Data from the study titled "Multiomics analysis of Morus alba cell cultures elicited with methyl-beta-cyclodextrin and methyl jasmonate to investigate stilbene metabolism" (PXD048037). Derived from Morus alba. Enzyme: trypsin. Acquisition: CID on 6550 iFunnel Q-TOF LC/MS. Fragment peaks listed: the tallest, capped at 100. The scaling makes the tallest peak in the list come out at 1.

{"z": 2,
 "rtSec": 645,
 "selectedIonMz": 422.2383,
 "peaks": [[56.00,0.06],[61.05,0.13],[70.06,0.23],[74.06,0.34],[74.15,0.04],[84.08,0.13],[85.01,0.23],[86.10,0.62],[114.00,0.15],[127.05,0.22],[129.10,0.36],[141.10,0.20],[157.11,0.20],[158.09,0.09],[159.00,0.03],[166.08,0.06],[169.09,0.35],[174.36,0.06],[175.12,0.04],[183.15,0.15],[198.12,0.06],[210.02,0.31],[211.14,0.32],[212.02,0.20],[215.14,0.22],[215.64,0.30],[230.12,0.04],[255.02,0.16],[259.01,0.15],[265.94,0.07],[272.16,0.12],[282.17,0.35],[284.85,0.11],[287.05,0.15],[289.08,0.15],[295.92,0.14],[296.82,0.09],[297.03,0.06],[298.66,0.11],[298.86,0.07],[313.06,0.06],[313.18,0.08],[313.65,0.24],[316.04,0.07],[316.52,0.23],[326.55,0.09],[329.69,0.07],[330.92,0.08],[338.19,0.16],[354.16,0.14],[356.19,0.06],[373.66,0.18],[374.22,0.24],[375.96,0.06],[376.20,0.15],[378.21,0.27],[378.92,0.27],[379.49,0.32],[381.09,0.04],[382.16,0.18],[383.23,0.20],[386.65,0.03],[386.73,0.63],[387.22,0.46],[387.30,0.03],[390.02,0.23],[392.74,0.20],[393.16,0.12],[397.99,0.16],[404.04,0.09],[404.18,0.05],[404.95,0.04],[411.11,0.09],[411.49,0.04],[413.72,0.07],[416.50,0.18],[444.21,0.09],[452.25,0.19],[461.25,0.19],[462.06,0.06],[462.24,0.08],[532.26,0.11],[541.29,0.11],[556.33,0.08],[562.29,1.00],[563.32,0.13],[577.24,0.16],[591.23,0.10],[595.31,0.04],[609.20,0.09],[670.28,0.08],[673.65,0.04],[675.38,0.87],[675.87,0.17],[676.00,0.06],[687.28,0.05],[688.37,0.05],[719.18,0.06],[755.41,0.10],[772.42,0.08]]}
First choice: APLTSAQR (confidence 0.99)
Monoisotopic mass: 842.4610 Da | Precursor error: +1.2 ppm | Explained intensity: 34% | Cleavages seen: 6 of 7 | Protein: Ribonuclease (L484_011603, W9RKR0) | Location: 255-262 | Observed mass: 842.462 Da
Annotated peaks:
562.29  y(5)
675.38  y(6)
86.10  imm L/I
282.17  b(3)
169.09  b(2)
74.06  imm T
378.21  y(7)-NH3++
70.06  imm P
141.10  a(2)
383.23  b(4)
452.25  b(5)-H2O
461.25  y(4)
338.19  y(6)++
541.29  b(6)
755.41  y(7)-NH3
158.09  y(1)-NH3
444.21  y(4)-NH3
772.42  y(7)
413.72  prec-NH3++
175.12  y(1)